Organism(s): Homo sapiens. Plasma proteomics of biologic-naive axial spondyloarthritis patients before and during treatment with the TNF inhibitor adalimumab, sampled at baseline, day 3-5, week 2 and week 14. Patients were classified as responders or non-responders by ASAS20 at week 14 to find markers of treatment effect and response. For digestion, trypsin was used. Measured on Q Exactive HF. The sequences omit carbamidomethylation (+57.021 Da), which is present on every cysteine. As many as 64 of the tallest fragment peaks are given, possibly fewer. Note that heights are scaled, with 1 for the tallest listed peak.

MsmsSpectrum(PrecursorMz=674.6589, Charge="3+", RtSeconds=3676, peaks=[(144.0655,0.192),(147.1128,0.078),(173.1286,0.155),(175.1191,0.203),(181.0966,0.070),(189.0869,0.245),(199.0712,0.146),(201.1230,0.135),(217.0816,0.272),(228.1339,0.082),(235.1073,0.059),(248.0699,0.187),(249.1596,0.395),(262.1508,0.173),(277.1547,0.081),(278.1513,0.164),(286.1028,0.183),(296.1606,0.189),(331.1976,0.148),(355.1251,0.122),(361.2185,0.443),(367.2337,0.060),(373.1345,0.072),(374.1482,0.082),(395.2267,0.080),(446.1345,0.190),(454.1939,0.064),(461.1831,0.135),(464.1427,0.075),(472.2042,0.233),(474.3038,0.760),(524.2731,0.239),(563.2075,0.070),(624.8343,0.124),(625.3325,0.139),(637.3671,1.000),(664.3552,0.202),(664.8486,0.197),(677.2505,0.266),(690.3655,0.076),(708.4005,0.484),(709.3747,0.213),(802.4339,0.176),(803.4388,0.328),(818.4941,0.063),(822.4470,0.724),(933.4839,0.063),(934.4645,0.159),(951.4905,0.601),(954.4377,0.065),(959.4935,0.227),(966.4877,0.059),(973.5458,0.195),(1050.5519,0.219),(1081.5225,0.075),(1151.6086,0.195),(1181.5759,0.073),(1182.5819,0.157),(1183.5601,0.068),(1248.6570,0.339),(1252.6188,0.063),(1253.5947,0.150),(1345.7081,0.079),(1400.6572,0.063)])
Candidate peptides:
  DTSCVNPPTVQ(+0.98)NAYIVSR [0.98]
Modifications: deamidation on Q11
Formula: C85H136N24O31S
Calculated monoisotopic mass: 2020.9524 Da
Precursor mass error: +1.2 ppm
Explained intensity: 75%
Backbone bonds with an ion: 15 of 17
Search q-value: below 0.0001
Source protein: Complement factor H (CFH, P08603)
Species: Homo sapiens
Stretches of unproven order: D1-T2, S3-C4
Marked peaks: 175.1191 -> y1 | 262.1508 -> y2 | 361.2185 -> y3 | 474.3038 -> y4 | 637.3671 -> y5 | 708.4005 -> y6 | 822.4470 -> y7 | 951.4905 -> y8 | 1050.5519 -> y9 | 1151.6086 -> y10 | 1248.6570 -> y11 | 624.8343 -> y11++ | 1345.7081 -> y12 | 217.0816 -> b2 | 464.1427 -> b4 | 563.2075 -> b5 | 677.2505 -> b6 | 933.4839 -> y8-H2O | 934.4645 -> y8-NH3 | 664.3552 -> y12-H2O++ | 664.8486 -> y12-NH3++ | 199.0712 -> b2-H2O | 286.1028 -> b3-H2O | 446.1345 -> b4-H2O | 189.0869 -> a2 | 173.1286 -> int TV-CO | 201.1230 -> int TV | 235.1073 -> int AY | 248.0699 -> int SC | 249.1596 -> int YI-CO | 277.1547 -> int YI | 278.1513 -> int PPT-H2O | 296.1606 -> int PPT | 374.1482 -> int CVN | 395.2267 -> int PPTV | 461.1831 -> int SCVN | 524.2731 -> int PPTVQ(+0.98) | 625.3325 -> y11++ isotope